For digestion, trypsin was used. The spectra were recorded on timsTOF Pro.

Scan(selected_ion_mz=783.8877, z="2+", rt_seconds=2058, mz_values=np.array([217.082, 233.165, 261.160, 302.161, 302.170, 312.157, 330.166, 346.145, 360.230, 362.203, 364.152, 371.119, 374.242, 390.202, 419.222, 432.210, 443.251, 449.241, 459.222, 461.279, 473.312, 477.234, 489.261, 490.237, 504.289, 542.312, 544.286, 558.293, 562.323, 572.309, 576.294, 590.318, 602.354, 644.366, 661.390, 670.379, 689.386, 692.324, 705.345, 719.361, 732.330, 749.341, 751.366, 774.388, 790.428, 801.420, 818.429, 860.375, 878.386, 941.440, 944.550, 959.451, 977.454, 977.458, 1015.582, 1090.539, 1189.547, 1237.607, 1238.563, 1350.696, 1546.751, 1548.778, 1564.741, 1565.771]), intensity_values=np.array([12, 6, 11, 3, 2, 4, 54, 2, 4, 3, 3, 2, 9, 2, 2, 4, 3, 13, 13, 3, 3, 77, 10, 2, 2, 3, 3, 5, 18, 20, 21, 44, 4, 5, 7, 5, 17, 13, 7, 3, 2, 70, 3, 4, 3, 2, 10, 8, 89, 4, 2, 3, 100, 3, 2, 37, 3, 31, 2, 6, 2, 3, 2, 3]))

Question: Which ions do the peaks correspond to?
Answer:
m/z 217.082: b2
m/z 233.165: internal IF-28
m/z 261.160: internal IF
m/z 302.170: a3
m/z 312.157: b3-18
m/z 330.166: b3
m/z 360.230: internal FIV
m/z 362.203: y4
m/z 374.242: internal IFI
m/z 390.202: internal EIF
m/z 419.222: y5
m/z 449.241: a4
m/z 459.222: b4-18
m/z 473.312: internal IFIV
m/z 477.234: b4
m/z 562.323: a5
m/z 572.309: b5-18
m/z 590.318: b5
m/z 661.390: a6
m/z 689.386: b6
m/z 692.324: y8
m/z 749.341: y9
m/z 818.429: b7
m/z 860.375: y10-18
m/z 878.386: y10
m/z 959.451: y11-18
m/z 977.454: y11
m/z 1090.539: y12
m/z 1237.607: y13
m/z 1350.696: y14

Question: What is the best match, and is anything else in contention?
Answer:
1. SEIFIVEGDSAGGSAK (confidence 99%)

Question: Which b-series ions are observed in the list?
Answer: b2, b3, b4, b5, b6 and b7.